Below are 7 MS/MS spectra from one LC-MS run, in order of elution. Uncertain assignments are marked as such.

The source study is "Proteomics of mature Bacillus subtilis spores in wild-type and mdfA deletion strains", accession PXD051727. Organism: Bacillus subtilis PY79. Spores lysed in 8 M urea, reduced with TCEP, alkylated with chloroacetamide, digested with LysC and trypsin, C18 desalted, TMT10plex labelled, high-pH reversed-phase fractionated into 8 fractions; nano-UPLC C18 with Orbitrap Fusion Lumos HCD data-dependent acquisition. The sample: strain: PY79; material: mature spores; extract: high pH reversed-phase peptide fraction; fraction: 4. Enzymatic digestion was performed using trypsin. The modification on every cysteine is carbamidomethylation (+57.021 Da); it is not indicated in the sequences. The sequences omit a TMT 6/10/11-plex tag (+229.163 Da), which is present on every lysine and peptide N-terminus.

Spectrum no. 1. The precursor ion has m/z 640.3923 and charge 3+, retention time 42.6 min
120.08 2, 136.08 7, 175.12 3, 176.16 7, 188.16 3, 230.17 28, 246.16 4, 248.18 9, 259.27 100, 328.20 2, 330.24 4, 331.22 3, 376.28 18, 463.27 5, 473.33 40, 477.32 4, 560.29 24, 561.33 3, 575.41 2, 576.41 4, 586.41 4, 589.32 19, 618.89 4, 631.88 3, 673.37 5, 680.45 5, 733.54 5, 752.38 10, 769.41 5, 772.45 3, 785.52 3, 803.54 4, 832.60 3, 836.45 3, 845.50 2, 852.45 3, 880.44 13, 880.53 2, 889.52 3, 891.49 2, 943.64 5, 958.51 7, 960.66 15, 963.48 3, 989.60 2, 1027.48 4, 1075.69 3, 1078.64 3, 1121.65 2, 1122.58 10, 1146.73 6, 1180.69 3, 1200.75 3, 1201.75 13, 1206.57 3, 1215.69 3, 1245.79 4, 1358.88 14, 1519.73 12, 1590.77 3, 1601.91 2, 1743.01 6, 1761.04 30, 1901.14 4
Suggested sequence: TNDLVADQVKK picked at isotope +1
Chance of being right: 99%
Modified residues: only the fixed ones; Taxon: Bacillus subtilis; Neutral mass: 1918.155 Da (M+1 peak)
Labelled peaks: cleaved tag 230.17 | b1 331.22 | y1 376.28 | b3 560.29 | b4 673.37 | y2 733.54 | b5 772.45 | y3 832.60 | y4-NH3 943.64 | b7 958.51 | y4 960.66 | y5 1075.69 | y6 1146.73 | y7 1245.79 | y8 1358.88

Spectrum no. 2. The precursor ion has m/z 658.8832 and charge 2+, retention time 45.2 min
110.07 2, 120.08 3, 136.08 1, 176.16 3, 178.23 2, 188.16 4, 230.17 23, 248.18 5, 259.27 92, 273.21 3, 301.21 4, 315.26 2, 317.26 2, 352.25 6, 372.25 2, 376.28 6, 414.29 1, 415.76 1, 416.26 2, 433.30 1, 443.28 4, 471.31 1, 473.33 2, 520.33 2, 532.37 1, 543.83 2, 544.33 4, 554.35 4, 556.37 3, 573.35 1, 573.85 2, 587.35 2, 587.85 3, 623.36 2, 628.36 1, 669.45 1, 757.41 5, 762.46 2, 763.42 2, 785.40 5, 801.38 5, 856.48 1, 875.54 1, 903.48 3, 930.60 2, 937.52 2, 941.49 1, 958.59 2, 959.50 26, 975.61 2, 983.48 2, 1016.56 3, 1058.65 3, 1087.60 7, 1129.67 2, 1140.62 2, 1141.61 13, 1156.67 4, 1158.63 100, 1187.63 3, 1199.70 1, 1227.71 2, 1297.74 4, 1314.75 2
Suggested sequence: ALGYEVGK + a sodium ion in place of a proton (+21.982 Da) (site open)
Chance of being right: 40%
Neutral mass: 1315.752 Da
Labelled peaks: Y immonium 136.08 | cleaved tag 230.17 | a1 273.21 | b1 301.21 | y1 376.28 | b2 414.29 | y2 433.30 | b3 471.31 | y3 532.37 | a5 757.41 | b5 785.40 | y6 903.48 | b7 941.49 | y7 1016.56

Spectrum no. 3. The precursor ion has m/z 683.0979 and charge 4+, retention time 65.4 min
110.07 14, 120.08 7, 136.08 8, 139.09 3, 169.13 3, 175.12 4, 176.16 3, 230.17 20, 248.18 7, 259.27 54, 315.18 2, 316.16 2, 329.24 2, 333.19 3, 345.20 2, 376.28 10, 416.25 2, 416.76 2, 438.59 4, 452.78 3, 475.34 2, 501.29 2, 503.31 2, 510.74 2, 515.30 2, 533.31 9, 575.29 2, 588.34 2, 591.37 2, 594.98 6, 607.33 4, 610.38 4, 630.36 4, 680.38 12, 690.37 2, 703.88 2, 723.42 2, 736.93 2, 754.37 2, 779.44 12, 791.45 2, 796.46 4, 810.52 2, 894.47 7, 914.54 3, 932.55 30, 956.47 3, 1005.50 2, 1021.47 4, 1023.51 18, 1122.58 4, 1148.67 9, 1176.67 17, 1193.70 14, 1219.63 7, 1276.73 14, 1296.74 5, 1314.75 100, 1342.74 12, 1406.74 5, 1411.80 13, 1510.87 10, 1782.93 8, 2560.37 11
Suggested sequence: TFEM(ox)HEIAEYGVAAHWAYK picked at isotope +2
Chance of being right: 80%
Neutral mass: 2728.362 Da (M+2 peak)
Labelled peaks: H immonium 110.07 | F immonium 120.08 | Y immonium 136.08 | cleaved tag 230.17 | y1 376.28 | b6++ 510.74 | b3 607.33 | y3 610.38 | b4-CH4SO 690.37 | b4 754.37 | y4 796.46 | b6-CH4SO 956.47

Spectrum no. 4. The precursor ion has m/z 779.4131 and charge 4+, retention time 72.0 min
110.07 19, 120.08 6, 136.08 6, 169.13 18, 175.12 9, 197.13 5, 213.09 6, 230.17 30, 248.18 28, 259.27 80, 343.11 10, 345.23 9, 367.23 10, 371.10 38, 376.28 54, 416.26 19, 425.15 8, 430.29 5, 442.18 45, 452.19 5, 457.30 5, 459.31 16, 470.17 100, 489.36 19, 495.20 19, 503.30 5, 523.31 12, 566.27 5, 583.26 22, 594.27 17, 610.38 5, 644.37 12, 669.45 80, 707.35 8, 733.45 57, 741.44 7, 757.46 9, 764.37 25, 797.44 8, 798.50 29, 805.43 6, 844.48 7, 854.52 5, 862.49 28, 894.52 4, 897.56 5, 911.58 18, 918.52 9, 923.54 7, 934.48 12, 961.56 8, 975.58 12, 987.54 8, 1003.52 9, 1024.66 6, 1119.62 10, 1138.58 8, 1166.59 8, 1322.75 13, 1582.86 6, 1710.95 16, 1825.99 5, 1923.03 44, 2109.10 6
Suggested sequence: NLPGADHSFALNPDELKEM(ox)VDGIR picked at isotope +2
Chance of being right: 40%
Neutral mass: 3113.623 Da (M+2 peak)
Labelled peaks: H immonium 110.07 | F immonium 120.08 | y1 175.12 | cleaved tag 230.17 | y3 345.23 | b2 457.30 | y9-H2O++ 644.37 | b6 797.44 | b8-H2O 1003.52 | y12-CH4SO 1582.86

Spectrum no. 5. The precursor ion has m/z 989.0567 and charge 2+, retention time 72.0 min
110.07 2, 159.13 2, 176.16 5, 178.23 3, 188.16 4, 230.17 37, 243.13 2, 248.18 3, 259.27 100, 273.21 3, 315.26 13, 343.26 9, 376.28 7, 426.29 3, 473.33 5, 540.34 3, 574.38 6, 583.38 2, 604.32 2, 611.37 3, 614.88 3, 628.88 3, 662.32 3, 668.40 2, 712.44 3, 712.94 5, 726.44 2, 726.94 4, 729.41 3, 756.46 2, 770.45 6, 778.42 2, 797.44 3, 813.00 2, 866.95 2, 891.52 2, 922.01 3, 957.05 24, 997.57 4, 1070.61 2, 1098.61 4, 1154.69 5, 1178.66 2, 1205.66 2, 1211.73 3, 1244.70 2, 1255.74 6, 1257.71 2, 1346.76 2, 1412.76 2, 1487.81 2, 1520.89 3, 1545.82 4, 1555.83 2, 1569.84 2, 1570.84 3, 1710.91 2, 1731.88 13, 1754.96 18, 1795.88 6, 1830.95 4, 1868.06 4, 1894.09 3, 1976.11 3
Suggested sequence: unassigned
Neutral mass: 1976.099 Da

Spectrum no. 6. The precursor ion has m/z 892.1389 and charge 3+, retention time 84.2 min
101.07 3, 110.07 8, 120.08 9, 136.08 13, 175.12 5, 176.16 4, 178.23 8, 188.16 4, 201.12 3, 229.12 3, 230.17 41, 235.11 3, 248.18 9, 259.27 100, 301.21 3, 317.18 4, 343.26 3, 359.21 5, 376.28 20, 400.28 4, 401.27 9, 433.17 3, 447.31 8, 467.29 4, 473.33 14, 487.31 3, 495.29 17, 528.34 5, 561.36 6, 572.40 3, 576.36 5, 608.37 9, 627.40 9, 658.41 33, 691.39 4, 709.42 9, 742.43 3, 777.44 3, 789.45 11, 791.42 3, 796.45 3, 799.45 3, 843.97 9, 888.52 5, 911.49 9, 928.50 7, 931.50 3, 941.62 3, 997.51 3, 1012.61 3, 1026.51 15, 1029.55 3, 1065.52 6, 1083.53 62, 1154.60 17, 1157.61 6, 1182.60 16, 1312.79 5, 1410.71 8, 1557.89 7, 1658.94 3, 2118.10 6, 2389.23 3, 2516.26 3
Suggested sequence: AGHITSDDGVLDFDIVMPNAK picked at isotope +1
Chance of being right: 99%
Modified residues: only the fixed ones; Taxon: Bacillus subtilis; Neutral mass: 2673.395 Da (M+1 peak)
Labelled peaks: H immonium 110.07 | F immonium 120.08 | internal LD-CO 201.12 | internal LD 229.12 | cleaved tag 230.17 | b1 301.21 | y1 376.28 | y2 447.31 | a3 467.29 | b3 495.29 | y3 561.36 | b4 608.37 | y4 658.41 | b5 709.42 | y5 789.45 | b6 796.45 | y6 888.52 | b7 911.49 | b8 1026.51 | b9-H2O 1065.52 | b9 1083.53 | a10 1154.60 | b10 1182.60 | b12 1410.71

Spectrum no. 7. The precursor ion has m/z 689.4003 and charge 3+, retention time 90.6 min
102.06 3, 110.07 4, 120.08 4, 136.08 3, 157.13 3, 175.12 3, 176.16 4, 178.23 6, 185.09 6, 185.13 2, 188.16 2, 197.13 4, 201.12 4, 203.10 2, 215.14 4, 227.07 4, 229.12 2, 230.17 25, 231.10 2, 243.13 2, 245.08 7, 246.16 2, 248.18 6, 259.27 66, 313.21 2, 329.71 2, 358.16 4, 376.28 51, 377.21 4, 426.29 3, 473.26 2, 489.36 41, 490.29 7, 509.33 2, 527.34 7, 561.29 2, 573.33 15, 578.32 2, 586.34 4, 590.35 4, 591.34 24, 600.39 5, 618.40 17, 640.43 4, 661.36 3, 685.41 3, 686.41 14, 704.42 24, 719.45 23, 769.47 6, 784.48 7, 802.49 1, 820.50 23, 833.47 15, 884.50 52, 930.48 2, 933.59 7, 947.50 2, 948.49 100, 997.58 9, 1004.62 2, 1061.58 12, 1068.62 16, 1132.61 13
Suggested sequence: M(ox)ITIEDIALTTEIK picked at isotope +1
Chance of being right: 99%
Modified residues: oxidation on M1; Taxon: Bacillus subtilis; Neutral mass: 2065.179 Da (M+1 peak)
Labelled peaks: E immonium 102.06 | internal IA-CO 157.13 | internal TT-H2O 185.09 | internal IA 185.13 | internal IT-H2O 197.13 | internal DI-CO 201.12 | internal TT 203.10 | internal IT 215.14 | internal ED-H2O 227.07 | internal DI 229.12 | cleaved tag 230.17 | internal TE 231.10 | internal IE 243.13 | internal ED 245.08 | internal IED 358.16 | y1 376.28 | b1 377.21 | b2-CH4SO 426.29 | y2 489.36 | b2 490.29 | b3-CH4SO 527.34 | b3-H2O 573.33 | b3 591.34 | y3-H2O 600.39 | y3 618.40 | b4-CH4SO 640.43 | b4-H2O 686.41 | b4 704.42 | y4 719.45 | b5-CH4SO 769.47 | y5-H2O 802.49 | y5 820.50 | b5 833.47 | b6-CH4SO 884.50 | b6-H2O 930.48 | y6 933.59 | b6 948.49 | b7-CH4SO 997.58 | y7 1004.62 | b7 1061.58 | b8-CH4SO 1068.62 | b8 1132.61